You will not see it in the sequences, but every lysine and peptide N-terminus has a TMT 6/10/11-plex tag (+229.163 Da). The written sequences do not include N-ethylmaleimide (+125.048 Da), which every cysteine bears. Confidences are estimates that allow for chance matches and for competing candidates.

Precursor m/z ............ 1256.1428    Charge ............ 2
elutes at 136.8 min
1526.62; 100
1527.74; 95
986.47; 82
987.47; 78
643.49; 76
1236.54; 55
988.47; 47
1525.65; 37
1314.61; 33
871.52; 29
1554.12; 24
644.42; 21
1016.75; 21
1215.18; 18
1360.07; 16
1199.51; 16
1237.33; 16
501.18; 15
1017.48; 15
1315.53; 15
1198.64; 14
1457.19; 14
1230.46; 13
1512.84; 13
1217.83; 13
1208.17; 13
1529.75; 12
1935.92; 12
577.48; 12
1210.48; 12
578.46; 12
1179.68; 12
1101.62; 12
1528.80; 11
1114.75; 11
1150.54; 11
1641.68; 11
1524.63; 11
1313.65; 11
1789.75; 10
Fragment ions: {"y(4)": 501.18, "y(10)": 1101.62, "y(12) +VL": 1313.65, "y(14) +PD": 1525.65, "b(3) +LAY": 577.48, "b(5) +FF": 871.52, "b(6) +D": 986.47, "b(8) +PD": 1198.64}
Peptide: LAYFFDPDVLTEGELAPNDR
P(correct): 0.90
Modified residues: only the fixed ones
Chemical formula: C112[13C]4H172N25[15N]O36
Bonds covered: 6 of 19
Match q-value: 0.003
From protein: Terminal uridylyltransferase 7 (Tut7, Q5BLK4)

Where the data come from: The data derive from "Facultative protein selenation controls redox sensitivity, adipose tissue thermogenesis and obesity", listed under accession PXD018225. The sample under study is from Mus musculus. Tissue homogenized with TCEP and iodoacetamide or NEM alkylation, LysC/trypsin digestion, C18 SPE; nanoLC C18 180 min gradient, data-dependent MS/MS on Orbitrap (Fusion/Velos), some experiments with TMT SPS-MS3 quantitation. Enzymatic digestion was performed using trypsin. Instrument: LTQ Orbitrap Velos, CID. MS2 resolution: low (0.5 m/z tolerance).